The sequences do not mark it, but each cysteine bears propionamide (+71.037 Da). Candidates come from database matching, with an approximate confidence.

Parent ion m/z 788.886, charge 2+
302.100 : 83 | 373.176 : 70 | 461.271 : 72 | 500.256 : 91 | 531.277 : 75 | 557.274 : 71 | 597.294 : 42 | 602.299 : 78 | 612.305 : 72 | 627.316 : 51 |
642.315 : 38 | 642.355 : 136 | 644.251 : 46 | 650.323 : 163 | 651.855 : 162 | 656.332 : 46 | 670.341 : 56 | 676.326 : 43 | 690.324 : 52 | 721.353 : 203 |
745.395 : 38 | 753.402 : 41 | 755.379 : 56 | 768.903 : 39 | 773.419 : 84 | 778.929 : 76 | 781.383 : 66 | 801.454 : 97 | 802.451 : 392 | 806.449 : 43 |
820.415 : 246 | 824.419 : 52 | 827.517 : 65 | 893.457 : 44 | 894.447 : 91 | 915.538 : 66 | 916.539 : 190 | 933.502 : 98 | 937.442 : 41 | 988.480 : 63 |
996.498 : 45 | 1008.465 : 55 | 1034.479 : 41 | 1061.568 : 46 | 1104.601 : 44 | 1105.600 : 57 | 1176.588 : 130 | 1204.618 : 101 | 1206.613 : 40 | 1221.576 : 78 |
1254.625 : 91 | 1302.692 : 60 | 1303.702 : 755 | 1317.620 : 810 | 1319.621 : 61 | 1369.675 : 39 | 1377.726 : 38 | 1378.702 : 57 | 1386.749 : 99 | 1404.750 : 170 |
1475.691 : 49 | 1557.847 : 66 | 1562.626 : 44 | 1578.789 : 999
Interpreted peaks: 820.415 is y7; 721.353 is y6; 650.323 is y5; 1176.588 is y10; 933.502 is y8; 302.100 is b3; 531.277 is y9++; 644.251 is b6; 1061.568 is y9
Peptide: GEDVDQLVACIESK
Estimated confidence: 90%
PTMs: only the fixed ones
Explained intensity: 15%
Bond coverage: 7 of 13
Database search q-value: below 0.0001
Species: Homo sapiens
Neutral mass: 1575.757 Da
Order taken from the database: G1-D3, C10-K14

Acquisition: Organism: Homo sapiens. Experimental condition: material: cerebral cortex; clinical group: chronic traumatic encephalopathy; extract: sarkosyl-insoluble fraction. The proteins had been digested by trypsin. Data were collected on timsTOF Pro.